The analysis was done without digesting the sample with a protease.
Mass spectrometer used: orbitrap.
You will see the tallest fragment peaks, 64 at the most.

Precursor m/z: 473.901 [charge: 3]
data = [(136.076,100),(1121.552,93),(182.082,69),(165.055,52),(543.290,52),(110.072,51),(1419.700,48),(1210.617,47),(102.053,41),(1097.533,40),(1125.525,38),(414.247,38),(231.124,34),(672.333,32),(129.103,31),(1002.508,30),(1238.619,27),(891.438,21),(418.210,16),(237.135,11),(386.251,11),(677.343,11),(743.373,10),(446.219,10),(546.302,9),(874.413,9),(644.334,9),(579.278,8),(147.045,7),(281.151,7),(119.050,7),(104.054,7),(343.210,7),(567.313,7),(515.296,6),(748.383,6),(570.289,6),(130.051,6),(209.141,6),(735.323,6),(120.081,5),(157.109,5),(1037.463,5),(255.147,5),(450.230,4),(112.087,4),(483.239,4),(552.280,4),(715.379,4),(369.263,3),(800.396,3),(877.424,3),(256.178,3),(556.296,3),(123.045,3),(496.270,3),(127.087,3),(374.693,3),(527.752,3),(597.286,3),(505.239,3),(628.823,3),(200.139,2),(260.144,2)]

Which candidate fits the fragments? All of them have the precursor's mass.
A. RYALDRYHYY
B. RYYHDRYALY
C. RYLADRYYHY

Choice B (RYYHDRYALY). Ion types: b and y; matched: 2 for A, 9 for B and 2 for C.

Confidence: high, 99%
Peak assignments: 182.082 = y1 +Y; 800.396 = y6; 483.239 = b3 +RYY; 735.323 = b5 +HD; 891.438 = b6 +R; 446.219 = b6^2+; 527.752 = b7^2+ +Y; 1125.525 = b8 +A; 1238.619 = b9 +L; 874.413 = b6-NH3; 1037.463 = b7-NH3; 1097.533 = a8; 1210.617 = a9; 1419.700 = p; 110.072 = Imm-H; 112.087 = Imm-R-NH3; 136.076 = Imm-Y
Probable second peptide in the scan: RVSAEEAMKHVY/3 at m/z 473.91, with 256.178 = b2; 281.151 = y2; 343.210 = b3; 414.247 = b4; 418.210 = y3; 543.290 = b5; 672.333 = b6; 743.373 = b7; 748.383 = y6; 877.424 = y7; 1002.508 = b9